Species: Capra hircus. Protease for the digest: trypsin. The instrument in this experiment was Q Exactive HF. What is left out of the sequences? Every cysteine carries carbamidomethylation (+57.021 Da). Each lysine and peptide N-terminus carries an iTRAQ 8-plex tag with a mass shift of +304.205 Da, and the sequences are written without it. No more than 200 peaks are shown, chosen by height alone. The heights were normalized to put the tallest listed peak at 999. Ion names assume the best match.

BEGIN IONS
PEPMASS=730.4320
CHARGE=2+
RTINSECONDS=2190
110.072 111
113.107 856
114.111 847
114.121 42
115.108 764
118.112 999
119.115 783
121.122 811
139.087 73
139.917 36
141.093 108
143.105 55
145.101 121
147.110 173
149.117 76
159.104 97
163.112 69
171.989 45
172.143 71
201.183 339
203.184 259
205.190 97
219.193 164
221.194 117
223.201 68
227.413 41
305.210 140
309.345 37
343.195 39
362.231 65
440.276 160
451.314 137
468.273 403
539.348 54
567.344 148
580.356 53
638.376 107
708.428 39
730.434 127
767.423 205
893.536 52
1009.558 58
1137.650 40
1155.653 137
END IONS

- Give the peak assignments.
  451.314 → y1
580.356 → y2
893.536 → y5
468.273 → b1
567.344 → b2
638.376 → b3
767.423 → b4
1009.558 → b6
440.276 → a1
539.348 → a2
730.434 → parent(2+)
305.210 → tag ion
113.107 → reporter
114.111 → reporter
114.121 → reporter
115.108 → reporter
118.112 → reporter
119.115 → reporter
121.122 → reporter

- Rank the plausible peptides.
  YVAEIEK
Conf.: almost certain
Lower-ranked matches: none

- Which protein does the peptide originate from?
  Proteasome subunit alpha type (PSMA7, A0A452EMA0), residues 228 to 234; it is shared, with other genes numbering 1.

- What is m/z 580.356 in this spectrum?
  The ion y2 gives the peak at m/z 580.356; it corresponds to the last 2 residues (EK), charge 1+.

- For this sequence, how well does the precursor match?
  Computed m/z 730.4345, giving -3.4 ppm error.